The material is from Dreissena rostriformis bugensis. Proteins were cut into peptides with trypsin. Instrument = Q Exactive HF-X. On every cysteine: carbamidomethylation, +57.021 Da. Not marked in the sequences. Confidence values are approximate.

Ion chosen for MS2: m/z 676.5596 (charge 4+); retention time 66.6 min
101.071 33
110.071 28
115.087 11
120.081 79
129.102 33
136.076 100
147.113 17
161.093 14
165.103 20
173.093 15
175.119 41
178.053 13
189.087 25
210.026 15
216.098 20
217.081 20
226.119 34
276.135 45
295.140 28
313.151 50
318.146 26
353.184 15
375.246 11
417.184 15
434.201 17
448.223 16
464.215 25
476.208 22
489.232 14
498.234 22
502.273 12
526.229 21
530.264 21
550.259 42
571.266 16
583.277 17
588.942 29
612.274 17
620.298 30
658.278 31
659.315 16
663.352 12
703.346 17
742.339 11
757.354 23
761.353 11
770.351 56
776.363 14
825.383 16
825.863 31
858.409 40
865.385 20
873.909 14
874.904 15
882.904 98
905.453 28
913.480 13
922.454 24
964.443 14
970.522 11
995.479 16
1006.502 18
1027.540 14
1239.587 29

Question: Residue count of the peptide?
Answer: Residues: 24.

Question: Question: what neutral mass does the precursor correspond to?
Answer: That works out to 2702.209 Da: (m/z − 1.00728) × 4.

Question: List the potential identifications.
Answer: {"TSFQPSQYPQGNEPFHTVSHGSDR": "secure, 99%"}

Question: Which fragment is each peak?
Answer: 136.076 immonium Y; 882.904 y16 2+; 120.081 immonium F; 770.351 y14 2+; 313.151 int(QPS); 276.135 int(FQ); 175.119 y1; 858.409 y8; 226.119 int(QP); 101.071 immonium Q; 825.863 y15-NH3 2+; 620.298 y11 2+; 1239.587 y11; 588.942 y16 3+; 110.071 immonium H; 295.140 int(QPS-H2O); 318.146 b3-H2O; 464.215 b4; 189.087 b2; 757.354 y7; 498.234 y9 2+; 526.229 int(PQGNE); 216.098 int(SQ); 434.201 y4; 825.383 y15-H2O 2+; 571.266 y5; 995.479 y9; 161.093 a2; 776.363 b7; 873.909 y16-H2O 2+; 964.443 y17 2+; 489.232 y9-H2O 2+; 761.353 y14-H2O 2+

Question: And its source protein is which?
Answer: Protein phosphatase 1 regulatory subunit 32 (DPMN_051940, A0A9D4HNU2, Dreissena polymorpha), residues 249 to 272.

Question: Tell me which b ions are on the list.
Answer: b2, b4 and b7.

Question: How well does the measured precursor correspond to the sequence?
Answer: Taking 676.5600 as the calculated m/z, the error equals -0.6 ppm.